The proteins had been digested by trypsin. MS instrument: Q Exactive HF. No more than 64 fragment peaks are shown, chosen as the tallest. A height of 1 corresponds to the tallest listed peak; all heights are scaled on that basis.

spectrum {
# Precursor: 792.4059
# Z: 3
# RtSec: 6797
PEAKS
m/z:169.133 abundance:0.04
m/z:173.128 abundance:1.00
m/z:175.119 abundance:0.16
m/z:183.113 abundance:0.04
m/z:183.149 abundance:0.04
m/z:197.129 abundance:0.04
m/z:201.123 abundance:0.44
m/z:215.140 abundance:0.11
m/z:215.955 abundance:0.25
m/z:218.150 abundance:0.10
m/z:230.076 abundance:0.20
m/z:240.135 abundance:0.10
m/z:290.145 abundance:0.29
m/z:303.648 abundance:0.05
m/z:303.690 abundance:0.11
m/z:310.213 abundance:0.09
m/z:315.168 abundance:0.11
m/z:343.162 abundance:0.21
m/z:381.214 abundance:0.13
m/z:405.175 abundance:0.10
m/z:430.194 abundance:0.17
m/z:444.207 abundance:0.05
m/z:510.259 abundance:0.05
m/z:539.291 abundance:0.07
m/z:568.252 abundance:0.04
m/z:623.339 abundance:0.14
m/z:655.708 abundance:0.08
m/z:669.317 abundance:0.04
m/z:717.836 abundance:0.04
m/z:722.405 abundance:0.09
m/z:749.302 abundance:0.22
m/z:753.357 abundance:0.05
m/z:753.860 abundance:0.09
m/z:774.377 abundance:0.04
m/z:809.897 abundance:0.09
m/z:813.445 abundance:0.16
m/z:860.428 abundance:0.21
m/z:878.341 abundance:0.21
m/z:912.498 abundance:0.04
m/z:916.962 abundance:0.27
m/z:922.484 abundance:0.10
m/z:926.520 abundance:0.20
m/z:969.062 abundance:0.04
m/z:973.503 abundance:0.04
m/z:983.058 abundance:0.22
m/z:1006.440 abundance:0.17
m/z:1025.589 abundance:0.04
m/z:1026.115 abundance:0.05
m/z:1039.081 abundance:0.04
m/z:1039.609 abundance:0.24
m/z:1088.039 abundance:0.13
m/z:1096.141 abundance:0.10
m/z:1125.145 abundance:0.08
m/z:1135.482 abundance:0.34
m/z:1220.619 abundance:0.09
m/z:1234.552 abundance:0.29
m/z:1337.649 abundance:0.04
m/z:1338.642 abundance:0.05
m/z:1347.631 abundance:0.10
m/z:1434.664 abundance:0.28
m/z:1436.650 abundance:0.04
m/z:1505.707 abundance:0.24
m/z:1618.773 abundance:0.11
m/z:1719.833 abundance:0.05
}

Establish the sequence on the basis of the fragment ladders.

The precursor appears at m/z 792.4059 with charge 3+; its neutral mass is 2374.196 Da.

y series, read from the C-terminus, starting from water plus a proton (19.018):
y1 175.119: +156.101 = R
y2 290.145: +115.026 = D
y3 405.175: +115.030 = D
y(n) 749.302: +344.127 = a stretch that the mass alone does not identify
y(n) 878.341: +129.039 = E
y(n) 1006.440: +128.099 = K
y(n) 1135.482: +129.042 = E
y(n) 1234.552: +99.070 = V
y(n) 1347.631: +113.079 = L/I
y(n) 1434.664: +87.033 = S
y(n) 1505.707: +71.043 = A
y(n) 1618.773: +113.066 = L/I
y(n) 1719.833: +101.060 = T
How far from the last y ion to MH+? 655.37 = a stretch that the mass alone does not identify

b ions read from the N-terminal end; the starting point is a proton (1.007):
b2 201.123: +200.116 = a gap that fits L/I + S, or T + V (order open)
b3 315.168: +114.045 = N
b4 430.194: +115.026 = D

Between the cleavages of b 430.194 and y 1719.833, by the precursor mass: 226.18 = a gap consistent with L/I + L/I

These steps get as far as [200.116 Da]ND[226.18 Da]TLASLVEKE[344.127 Da]DDR, leaving the gaps open. L stands for leucine or isoleucine, which have the same mass.

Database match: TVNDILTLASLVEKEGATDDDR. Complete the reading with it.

200.116 Da is TV, whose residues add up to 200.116.
226.18 Da is IL, whose residues add up to 226.168.
344.127 Da is GATD, whose residues add up to 344.133.
Total: 2374.186 Da calculated, 2374.196 Da from the precursor.

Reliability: 99%
Marked peaks:
mz,ion
173.128,a2
201.123,b2
1135.482,y10
1234.552,y11
290.145,y2
1434.664,y13
916.962,y17 2+
1505.707,y14
749.302,y7
860.428,y16 2+
343.162,internal NDI
878.341,y8
230.076,internal ND
1006.440,y9
430.194,b4
175.119,y1
1088.039,y20 2+
1618.773,y15
315.168,b3
215.140,internal LT
1347.631,y12
405.175,y3
809.897,y15 2+
753.357,y14 2+
1719.833,y16
444.207,internal EKEG
568.252,y10 2+
973.503,y18 2+
717.836,y13 2+
183.113,b2-H2O
197.129,internal LT-H2O